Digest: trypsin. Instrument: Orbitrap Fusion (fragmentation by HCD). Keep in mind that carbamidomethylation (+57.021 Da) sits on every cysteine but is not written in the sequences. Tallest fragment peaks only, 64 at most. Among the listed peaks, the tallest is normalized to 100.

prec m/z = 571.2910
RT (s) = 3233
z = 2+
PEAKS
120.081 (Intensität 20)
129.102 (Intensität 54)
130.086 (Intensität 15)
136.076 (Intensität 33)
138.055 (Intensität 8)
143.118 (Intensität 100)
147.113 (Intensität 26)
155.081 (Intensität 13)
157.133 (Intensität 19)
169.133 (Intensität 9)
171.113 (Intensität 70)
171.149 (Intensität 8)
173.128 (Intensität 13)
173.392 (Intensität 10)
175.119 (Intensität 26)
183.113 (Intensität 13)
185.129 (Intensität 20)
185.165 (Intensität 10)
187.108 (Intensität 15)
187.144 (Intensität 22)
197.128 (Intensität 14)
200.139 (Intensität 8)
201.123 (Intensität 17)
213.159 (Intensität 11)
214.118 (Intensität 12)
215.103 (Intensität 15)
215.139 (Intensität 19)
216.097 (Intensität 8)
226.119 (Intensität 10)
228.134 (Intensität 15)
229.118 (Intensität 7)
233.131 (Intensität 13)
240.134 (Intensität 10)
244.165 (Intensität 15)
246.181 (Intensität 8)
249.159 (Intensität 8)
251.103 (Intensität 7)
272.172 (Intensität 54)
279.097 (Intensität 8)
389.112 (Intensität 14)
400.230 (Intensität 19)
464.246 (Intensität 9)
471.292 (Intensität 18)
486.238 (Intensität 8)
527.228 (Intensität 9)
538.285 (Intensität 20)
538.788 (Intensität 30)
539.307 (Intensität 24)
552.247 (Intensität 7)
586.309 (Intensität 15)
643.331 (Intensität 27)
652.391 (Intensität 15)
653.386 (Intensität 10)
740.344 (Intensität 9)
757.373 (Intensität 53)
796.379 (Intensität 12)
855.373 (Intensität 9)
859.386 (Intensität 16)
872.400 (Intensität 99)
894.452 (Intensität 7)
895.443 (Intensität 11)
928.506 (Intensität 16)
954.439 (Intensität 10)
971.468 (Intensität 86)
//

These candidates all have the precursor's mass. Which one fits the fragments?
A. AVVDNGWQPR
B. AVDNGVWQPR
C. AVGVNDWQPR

A.

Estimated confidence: 99%
Peak identities:
mz,ion
143.118,a(2)
872.400,y(7)
971.468,y(8)
171.113,b(2)
272.172,y(2)
757.373,y(6)
643.331,y(5)
175.119,y(1)
400.230,y(3)
586.309,y(4)
215.103,internal VD
187.108,internal VD-CO
954.439,y(8)-NH3
226.119,internal QP
740.344,y(6)-NH3
855.373,y(7)-NH3
486.238,y(8)²⁺